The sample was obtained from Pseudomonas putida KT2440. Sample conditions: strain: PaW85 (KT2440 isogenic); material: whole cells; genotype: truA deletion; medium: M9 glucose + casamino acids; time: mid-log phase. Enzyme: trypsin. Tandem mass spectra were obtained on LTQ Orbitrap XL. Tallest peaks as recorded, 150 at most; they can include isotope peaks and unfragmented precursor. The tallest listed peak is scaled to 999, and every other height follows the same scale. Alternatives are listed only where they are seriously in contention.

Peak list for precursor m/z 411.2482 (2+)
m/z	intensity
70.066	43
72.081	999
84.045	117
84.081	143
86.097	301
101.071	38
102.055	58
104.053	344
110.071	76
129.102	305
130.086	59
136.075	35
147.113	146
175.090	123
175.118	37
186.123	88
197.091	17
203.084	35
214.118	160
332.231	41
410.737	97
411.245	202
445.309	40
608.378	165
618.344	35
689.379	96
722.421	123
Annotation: 147.113 y1 +K; 332.231 y3 +GK; 445.309 y4 +L; 608.378 y5 +Y; 722.421 y6 +N; 214.118 b2 +VN; 129.102 y1-H2O; 130.086 y1-NH3; 197.091 b2-NH3; 186.123 a2; 411.245 prec^2; 72.081 imm V; 84.081 imm K-NH3; 86.097 imm L/I; 136.075 imm Y
Putative IDs:
- VNYLGKK 99%
Modifications: none | Monoisotopic mass: 820.4807 Da | Error: +1.4 ppm | Explained intensity: 72% | Backbone bonds with an ion: 5 of 6 | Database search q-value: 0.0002 | Protein's organism: Pseudomonas putida | Measured neutral mass: 820.482 Da | Residues the ladder does not order: G5-K6